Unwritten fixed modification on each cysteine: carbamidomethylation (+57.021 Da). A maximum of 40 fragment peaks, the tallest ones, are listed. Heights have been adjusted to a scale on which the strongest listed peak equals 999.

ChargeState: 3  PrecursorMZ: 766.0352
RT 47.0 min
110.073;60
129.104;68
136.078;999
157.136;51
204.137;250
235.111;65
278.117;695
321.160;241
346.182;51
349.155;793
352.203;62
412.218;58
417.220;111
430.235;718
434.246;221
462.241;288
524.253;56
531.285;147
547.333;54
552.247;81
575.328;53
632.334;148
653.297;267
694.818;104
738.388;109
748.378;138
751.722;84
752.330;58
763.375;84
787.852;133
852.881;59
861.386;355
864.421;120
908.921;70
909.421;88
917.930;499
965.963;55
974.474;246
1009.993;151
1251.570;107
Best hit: GGYAIIFADHGNSETMTTPEGK (confident)
Modifications: none
Calculated mass: 2295.0478 Da
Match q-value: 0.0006
Protein match: 2,3-bisphosphoglycerate-independent phosphoglycerate mutase (gpmI, A0A2R7ZYQ7)
Taxon: Carnobacterium divergens
Precursor neutral mass: 2295.084 Da
Peak labels:
m/z 136.08: Imm-Y
m/z 349.16: b4
m/z 430.24: y4
m/z 278.12: b3
m/z 917.93: y17^2
m/z 861.39: y16^2
m/z 462.24: b5
m/z 204.14: y2
m/z 974.47: y18^2
m/z 321.16: a4
m/z 434.25: a5
m/z 1009.99: y19^2
m/z 632.33: y6
m/z 531.29: y5
m/z 787.85: y15^2
m/z 864.42: y8
m/z 1251.57: y12
m/z 694.82: y13^2
m/z 909.42: y17-17^2
m/z 763.38: y7
m/z 908.92: y17-18^2
m/z 129.10: y1-18
m/z 235.11: int YA
m/z 110.07: Imm-H
m/z 852.88: y16-17^2
m/z 752.33: y14^2
m/z 965.96: y18-17^2
m/z 547.33: a6
m/z 575.33: b6

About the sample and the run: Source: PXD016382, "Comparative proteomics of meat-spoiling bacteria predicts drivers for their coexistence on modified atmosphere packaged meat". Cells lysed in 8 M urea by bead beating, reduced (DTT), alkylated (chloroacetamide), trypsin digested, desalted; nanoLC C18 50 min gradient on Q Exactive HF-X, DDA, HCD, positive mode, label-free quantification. Experimental condition: material: bacterial cells; medium: meat simulation medium; time: exponential growth phase. The proteins were cleaved with trypsin. Fragment spectra were generated by HCD and measured on Q Exactive HF-X.